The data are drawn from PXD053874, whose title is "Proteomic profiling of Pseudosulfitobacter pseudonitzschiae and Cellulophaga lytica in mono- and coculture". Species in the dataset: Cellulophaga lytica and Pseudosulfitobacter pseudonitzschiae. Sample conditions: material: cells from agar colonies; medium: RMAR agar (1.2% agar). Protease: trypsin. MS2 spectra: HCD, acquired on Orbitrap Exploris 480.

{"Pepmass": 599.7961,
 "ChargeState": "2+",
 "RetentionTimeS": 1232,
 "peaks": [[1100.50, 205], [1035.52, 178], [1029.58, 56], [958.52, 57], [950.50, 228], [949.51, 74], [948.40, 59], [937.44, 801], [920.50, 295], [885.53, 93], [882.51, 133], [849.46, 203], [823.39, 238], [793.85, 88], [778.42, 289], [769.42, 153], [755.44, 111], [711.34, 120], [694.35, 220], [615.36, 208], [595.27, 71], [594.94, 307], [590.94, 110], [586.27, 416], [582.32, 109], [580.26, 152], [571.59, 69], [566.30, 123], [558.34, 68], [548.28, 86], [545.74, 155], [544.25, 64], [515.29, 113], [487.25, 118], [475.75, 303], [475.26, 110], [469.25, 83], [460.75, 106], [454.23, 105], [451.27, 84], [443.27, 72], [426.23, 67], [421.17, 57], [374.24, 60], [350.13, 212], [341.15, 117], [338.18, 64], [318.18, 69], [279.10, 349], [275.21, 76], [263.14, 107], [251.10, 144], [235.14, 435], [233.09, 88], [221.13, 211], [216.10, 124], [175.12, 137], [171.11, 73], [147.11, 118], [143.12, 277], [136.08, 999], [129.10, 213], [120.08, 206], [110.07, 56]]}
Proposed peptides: {"YDAAYGPWKK": "90%"}
Modified residues: none
Calculated monoisotopic mass: 1197.5819 Da
Mass error: -3.5 ppm
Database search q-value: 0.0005
Protein match: TPR domain protein (Celly_0800, F0RCF5)
Taxon: Cellulophaga lytica
Stretches of unproven order: P7-W8
Fragment assignments:
imm(Y): 136.08
b2: 279.10
y8: 920.50
y6: 778.42
y1-H2O: 129.10
b3: 350.13
y5: 615.36
y7: 849.46
y9: 1035.52
a2: 251.10
y1: 147.11
y8^2: 460.75
y2: 275.21
y4: 558.34
b4: 421.17